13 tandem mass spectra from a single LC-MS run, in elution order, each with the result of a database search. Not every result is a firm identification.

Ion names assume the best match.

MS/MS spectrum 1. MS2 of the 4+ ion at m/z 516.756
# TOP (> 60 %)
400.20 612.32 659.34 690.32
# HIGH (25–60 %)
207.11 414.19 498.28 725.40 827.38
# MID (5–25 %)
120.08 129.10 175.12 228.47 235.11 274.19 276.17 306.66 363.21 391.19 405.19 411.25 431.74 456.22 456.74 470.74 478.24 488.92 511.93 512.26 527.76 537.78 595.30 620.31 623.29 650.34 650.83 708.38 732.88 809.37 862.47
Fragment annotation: 175.12 y1 +R; 274.19 y2 +V; 411.25 y3 +H; 498.28 y4 +S; 612.32 y5 +N; 306.66 y5^2; 725.40 y6 +L; 363.21 y6^2; 862.47 y7 +H; 431.74 y7^2; 537.78 y9^2 +PD; 659.34 y11^2 +SR; 732.88 y12^2 +F; 488.92 y12^3; 827.38 b15^2; 595.30 y5-17; 708.38 y6-17; 650.34 y11-18^2; 650.83 y11-17^2; 512.26 precursor-18^4; 207.11 internal SF-28; 235.11 internal SF; 456.22 internal SRPD; 478.24 internal SFSR; 120.08 immonium F
What it could be:
- SHCGKSFSRPDHLNSHVR, probability 99%

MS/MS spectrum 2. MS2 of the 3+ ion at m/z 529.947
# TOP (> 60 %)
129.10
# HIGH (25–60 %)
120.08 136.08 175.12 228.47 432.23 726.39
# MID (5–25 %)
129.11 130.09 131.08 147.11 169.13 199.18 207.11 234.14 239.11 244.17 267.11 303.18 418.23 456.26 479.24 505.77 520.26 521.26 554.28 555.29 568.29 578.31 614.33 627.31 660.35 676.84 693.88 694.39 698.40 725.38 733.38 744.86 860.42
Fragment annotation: 147.11 y1 +K; 234.14 y2 +S; 479.24 y5 +ASS; 578.31 y6 +V; 725.38 y7 +F; 726.39 b6; 432.23 b7^2 +H; 505.77 b8^2 +F; 555.29 b9^2 +V; 129.10 y1-18; 130.09 y1-17; 120.08 immonium F; 129.11 immonium R
What it could be:
- PRFEPVHFVASSSK, probability 90%

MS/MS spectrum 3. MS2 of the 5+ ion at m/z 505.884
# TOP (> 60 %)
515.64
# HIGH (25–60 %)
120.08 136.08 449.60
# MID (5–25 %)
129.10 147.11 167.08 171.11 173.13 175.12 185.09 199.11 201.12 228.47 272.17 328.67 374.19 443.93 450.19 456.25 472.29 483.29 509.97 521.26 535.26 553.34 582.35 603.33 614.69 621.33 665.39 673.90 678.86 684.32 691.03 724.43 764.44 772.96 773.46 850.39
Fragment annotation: 175.12 y1 +R; 272.17 y2 +P; 456.25 y4 +PS; 228.47 y6^3 +GR[Methyl]; 673.90 y12^2; 449.60 y12^3; 724.43 y13^2 +T; 483.29 y13^3; 772.96 y14^2 +P; 515.64 y14^3; 553.34 y15^3 +L; 582.35 y16^3 +S; 614.69 y17^3 +P; 374.19 b3 +VHH; 521.26 b4 +F; 684.32 b5 +Y; 665.39 y6-18; 764.44 y14-17^2; 850.39 b7-18; 167.08 internal PS-18; 171.11 internal PT-28; 173.13 internal SL-28; 185.09 internal PS; 199.11 internal PT; 201.12 internal SL; 120.08 immonium F; 136.08 immonium Y; 773.46 y14^2 M+1
What it could be:
- VHHFYPSLPTPLLRPSGR[Methyl]PSPR, probability 40%
- VHHFYPSLPTPLLR[Methyl]PSGRPSPR, probability 40%
These differ only in where the modification sits.

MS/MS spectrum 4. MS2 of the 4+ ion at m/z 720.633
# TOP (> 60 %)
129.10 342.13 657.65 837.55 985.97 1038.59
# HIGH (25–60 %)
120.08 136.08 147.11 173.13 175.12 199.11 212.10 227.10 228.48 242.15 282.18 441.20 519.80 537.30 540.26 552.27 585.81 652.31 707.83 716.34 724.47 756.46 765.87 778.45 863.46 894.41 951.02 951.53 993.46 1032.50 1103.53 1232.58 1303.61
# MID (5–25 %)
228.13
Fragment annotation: 147.11 y1 +K; 537.30 y5; 129.10 y1-18; 120.08 immonium F; 136.08 immonium Y
What it could be:
- YPGPLAQQAQRFRLDNLLNM[Oxidation]AYGVK, probability 15%
- IENGLCICAAMPSKVVILRYNENLSK isolated at M+1, probability 15%
The fragments do not clearly separate these candidates.

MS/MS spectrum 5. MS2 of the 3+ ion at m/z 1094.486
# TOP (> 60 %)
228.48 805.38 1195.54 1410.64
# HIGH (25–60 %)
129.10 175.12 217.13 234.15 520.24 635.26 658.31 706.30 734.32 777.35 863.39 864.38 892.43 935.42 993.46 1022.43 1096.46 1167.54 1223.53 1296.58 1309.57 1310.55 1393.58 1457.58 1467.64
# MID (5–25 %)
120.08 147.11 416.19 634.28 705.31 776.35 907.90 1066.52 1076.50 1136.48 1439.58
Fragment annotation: 147.11 y1 +K; 234.15 y2 +S; 520.24 y5 +GND; 635.26 y6 +N[Deamidated]; 706.30 y7 +A; 864.38 y9 +SA; 935.42 y10 +A; 1022.43 y11 +S; 1136.48 y12 +N; 1223.53 y13 +S; 1310.55 y14 +S; 1457.58 y15 +M[Oxidation]; 907.90 y18^2 +PFI; 416.19 b4; 658.31 b6 +EL; 805.38 b7 +F; 892.43 b8 +S; 993.46 b9 +T; 1096.46 b10 +C; 1195.54 b11 +V; 1296.58 b12 +T; 1410.64 b13 +N; 1467.64 b14 +G; 734.32 b14^2; 129.10 y1-18; 1393.58 y15-64; 1439.58 y15-18; 120.08 immonium F
What it could be:
- RGSDELFSTCVTNGPFIM[Oxidation]SSNSASAAN[Deamidated]GNDSK, probability 80%

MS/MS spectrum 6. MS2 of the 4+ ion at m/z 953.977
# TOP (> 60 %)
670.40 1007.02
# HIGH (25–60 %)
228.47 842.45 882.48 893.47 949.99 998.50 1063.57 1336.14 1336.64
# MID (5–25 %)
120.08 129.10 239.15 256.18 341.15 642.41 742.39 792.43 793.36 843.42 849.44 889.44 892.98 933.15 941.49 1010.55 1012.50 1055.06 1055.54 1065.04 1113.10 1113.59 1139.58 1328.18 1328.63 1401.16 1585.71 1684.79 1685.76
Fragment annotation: 742.39 y12^2; 842.45 y14^2 +TV; 892.98 y15^2 +T; 949.99 y16^2 +N; 1113.59 y19^2 +VIN[Deamidated]; 256.18 b2 +VR; 670.40 b6; 882.48 b8 +PD; 1010.55 b9 +Q; 1139.58 b10 +E; 1012.50 b27^3; 941.49 y16-17^2; 998.50 y17-18^2; 1055.06 y18-18^2; 1055.54 y18-17^2; 239.15 b2-17; 120.08 b2-17^2; 642.41 a6; 341.15 internal PDQ; 893.47 y15^2 M+1
What it could be:
- VRPLGFPDQECCIEVIN[Deamidated]NTTVQLHTPEGYRLNR, probability 55%
- VRPLGFPDQECCIEVINNTTVQLHTPEGYRLNR isolated at M+1, probability 25%
- VRPLGFPDQECCIEVINN[Deamidated]TTVQLHTPEGYRLNR, probability 10%
A deamidated peptide is hard to tell from a heavier isotope of the unmodified one.

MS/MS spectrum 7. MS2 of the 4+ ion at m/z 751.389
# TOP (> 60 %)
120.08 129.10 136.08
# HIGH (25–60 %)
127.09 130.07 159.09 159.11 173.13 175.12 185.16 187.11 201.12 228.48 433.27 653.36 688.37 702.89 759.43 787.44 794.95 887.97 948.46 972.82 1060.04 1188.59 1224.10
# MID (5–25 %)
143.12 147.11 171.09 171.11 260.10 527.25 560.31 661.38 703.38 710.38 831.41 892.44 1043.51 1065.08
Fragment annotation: 175.12 y1 +R; 433.27 y8^2; 653.36 y12^2; 702.89 y13^2 +V; 759.43 y14^2 +I; 794.95 y15^2 +A; 201.12 b2 +SL; 173.13 a2; 120.08 immonium F; 159.09 immonium W
What it could be:
- SLQGEFVHDDVWAIVNNPDVRPGAPLR isolated at M+1, probability 90%

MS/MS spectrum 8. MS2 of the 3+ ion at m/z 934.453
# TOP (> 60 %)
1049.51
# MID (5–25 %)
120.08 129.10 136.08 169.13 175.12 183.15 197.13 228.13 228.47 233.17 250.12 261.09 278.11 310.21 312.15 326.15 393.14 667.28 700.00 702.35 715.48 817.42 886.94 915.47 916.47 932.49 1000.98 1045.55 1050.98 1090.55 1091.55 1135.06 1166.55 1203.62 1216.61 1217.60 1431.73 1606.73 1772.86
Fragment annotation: 175.12 y1 +R; 715.48 y6; 1203.62 y10; 1431.73 y12 +ID; 1772.86 y15 +PED; 886.94 y15^2; 1000.98 y17^2 +PM; 1049.51 y18^2 +P; 278.11 b2 +NY; 393.14 b3 +D; 702.35 b6 +PVL; 261.09 b2-17; 250.12 a2; 169.13 internal PV-28; 197.13 internal PV; 310.21 internal PVL; 312.15 internal DPV; 326.15 internal PPM; 667.28 internal PPMPED; 136.08 immonium Y
What it could be:
- NYDPVLPPMPEDIDDEEDSVKIIR isolated at M+2, probability 90%

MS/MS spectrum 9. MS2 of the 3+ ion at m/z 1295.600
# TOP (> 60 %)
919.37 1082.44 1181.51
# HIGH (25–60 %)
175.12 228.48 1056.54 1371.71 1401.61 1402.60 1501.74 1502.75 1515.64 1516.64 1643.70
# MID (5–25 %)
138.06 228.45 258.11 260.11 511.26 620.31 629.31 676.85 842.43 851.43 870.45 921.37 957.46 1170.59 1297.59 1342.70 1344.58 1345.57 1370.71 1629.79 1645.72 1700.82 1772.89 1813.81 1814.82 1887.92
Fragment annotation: 175.12 y1 +R; 919.37 y8; 1082.44 y9 +Y; 1181.51 y10 +V; 1344.58 y11 +Y; 1401.61 y12 +G; 1515.64 y13 +N; 1643.70 y14 +Q; 1813.81 y16 +GL; 258.11 b2 +EQ; 511.26 b4 +PR; 870.45 b7 +PYV; 957.46 b8 +S; 1056.54 b9 +V; 1170.59 b10 +N; 629.31 b11^2 +S; 1370.71 b12 +L; 1501.74 b13 +M; 1629.79 b14 +Q; 1700.82 b15 +A; 620.31 b11-18^2; 676.85 b12-18^2; 260.11 internal MQ; 1371.71 b12 M+1; 1402.60 y12 M+1; 1502.75 b13 M+1; 1516.64 y13 M+1; 1814.82 y16 M+1
What it could be:
- EQPRPYVSVNSLMQAADANGLQNGYVYCQS[Dehydrated]P[Oxidation]ECVR, probability 40%

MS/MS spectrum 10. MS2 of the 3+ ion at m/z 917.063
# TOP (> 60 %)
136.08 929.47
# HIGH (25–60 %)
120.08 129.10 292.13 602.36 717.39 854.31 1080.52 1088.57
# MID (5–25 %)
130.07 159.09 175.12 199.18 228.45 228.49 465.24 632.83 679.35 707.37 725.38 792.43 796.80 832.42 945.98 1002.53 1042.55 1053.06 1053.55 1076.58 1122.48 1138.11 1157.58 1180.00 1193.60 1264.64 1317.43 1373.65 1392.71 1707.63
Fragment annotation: 175.12 y1 +R; 602.36 y5; 717.39 y6 +D; 832.42 y7 +D; 929.47 y8 +P; 465.24 y8^2; 1042.55 y9 +I; 1157.58 y10 +D; 1373.65 y12 +TD; 1122.48 y19^2; 1180.00 y20^2 +D; 292.13 b3 +AGY; 1707.63 b15; 120.08 immonium F; 136.08 immonium Y; 159.09 immonium W
What it could be:
- AGYVDFENGQWATDDIPDDLNSIR, carrying a calcium ion in place of two protons (+37.947 Da) at an undetermined site, probability 40%

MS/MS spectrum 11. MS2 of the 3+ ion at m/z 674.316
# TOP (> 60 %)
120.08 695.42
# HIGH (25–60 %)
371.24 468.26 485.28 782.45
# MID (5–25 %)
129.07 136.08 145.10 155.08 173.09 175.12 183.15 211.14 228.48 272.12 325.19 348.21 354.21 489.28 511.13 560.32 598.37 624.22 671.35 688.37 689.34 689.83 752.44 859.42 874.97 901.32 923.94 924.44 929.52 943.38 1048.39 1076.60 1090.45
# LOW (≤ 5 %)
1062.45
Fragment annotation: 175.12 y1 +R; 371.24 y3 +PV; 485.28 y4 +N; 598.37 y5 +L; 695.42 y6 +P; 348.21 y6^2; 782.45 y7 +S; 929.52 y8 +F; 173.09 b2 +AT; 354.21 y3-17; 468.26 y4-17; 155.08 b2-18; 145.10 a2; 183.15 internal PL-28; 211.14 internal PL; 325.19 internal PLN; 120.08 immonium F; 136.08 immonium Y
What it could be:
- ATENDIYNFFSPLNPVR with an aluminium ion in place of three protons (+23.958 Da) (unlocalised), probability 90%

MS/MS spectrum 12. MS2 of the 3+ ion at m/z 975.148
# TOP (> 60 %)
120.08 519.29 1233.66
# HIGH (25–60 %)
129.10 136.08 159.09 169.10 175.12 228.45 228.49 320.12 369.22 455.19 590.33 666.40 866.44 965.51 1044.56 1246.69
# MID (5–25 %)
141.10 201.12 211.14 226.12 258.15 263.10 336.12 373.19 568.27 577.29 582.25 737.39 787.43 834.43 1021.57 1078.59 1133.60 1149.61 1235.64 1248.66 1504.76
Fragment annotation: 519.29 y4; 590.33 y5 +A; 737.39 y6 +F; 866.44 y7 +E; 965.51 y8 +V; 1078.59 y9 +I; 1246.69 y11 +PA; 263.10 b2 +FD; 320.12 b3 +G; 582.25 b5 +YV; 129.10 y1-18; 258.15 y2-17; 336.12 internal DGY; 373.19 internal PFQ; 120.08 immonium F; 136.08 immonium Y
What it could be:
- FDGYVFLDNKGQEYPAIVEFAPFQK isolated at M+1, probability 50%
- FDGYVFLDN[Deamidated]KGQEYPAIVEFAPFQK, probability 30%
- FDGYVFLDNKGQ[Deamidated]EYPAIVEFAPFQK, probability 10%

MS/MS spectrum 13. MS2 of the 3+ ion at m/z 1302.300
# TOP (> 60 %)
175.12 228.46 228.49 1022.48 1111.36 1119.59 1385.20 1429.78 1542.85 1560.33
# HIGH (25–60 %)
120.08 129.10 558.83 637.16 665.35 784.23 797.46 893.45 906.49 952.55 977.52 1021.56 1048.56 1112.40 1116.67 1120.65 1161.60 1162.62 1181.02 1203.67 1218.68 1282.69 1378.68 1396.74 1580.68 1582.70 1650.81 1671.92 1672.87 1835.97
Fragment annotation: 175.12 y1 +R; 906.49 y7; 558.83 y9^2 +PL; 1203.67 y10 +S; 1429.78 y12 +EP; 1542.85 y13 +L; 1671.92 y14 +E; 1161.60 y19^2; 1582.70 b14; 120.08 immonium F
What it could be:
- FSCTDCEPMVIDKLPFDKYELEPSPLTQFILER isolated at M+1, probability 90%

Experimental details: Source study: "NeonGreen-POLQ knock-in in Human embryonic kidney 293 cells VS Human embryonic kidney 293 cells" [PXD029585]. The specimen is from Homo sapiens. The sample: strain: HEK-293T; material: nuclear extract; extract: mNeonGreen-Trap immunoprecipitation. The sample was digested using trypsin. Fragmentation by HCD; spectra measured on Orbitrap Exploris 480.